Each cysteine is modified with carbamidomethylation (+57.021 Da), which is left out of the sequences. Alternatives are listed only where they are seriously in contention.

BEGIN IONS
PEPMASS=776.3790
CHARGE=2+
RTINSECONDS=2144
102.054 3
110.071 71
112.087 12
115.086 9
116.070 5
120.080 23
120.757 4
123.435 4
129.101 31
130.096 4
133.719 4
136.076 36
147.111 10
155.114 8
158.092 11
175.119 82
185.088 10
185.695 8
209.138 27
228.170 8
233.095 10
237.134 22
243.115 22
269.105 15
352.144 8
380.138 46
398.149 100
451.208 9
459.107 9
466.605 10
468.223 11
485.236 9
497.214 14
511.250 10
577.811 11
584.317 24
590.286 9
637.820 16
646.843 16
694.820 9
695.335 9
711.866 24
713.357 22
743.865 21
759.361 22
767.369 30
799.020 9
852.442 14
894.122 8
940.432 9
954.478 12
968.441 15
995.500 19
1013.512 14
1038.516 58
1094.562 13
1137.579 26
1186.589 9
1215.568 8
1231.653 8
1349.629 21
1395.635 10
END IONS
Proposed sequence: EMHVWREVFYR
Estimated probability: 0.99
PTMs: none; Bond coverage: 6 of 10; Measured neutral mass: 1550.743 Da; Order not fixed by the main ion series: M2-H3, W5-R6, V8-Y10
Labelled peaks:
* 175.119 = y1
* 584.317 = y4
* 713.357 = y5
* 577.811 = y8++
* 711.866 = y10++
* 398.149 = b3
* 497.214 = b4
* 968.441 = b7
* 158.092 = y1-NH3
* 468.223 = y3-NH3
* 852.442 = y6-NH3
* 1038.516 = y7-NH3
* 1137.579 = y8-NH3
* 637.820 = y9-NH3++
* 380.138 = b3-H2O
* 102.054 = a1
* 233.095 = a2
* 767.369 = parent-H2O++
* 209.138 = int HV-CO
* 237.134 = int HV
* 269.105 = int MH
* 110.071 = imm(H)
* 112.087 = imm(R-NH3)
* 120.080 = imm(F)
* 136.076 = imm(Y)

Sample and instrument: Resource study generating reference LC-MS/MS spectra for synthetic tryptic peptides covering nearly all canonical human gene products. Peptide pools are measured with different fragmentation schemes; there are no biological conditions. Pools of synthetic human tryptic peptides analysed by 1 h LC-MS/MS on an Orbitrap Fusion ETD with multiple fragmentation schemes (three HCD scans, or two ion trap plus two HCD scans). The sample: run type: standard. Precursors were fragmented using HCD. No biological sample was used; the peptides were synthesised.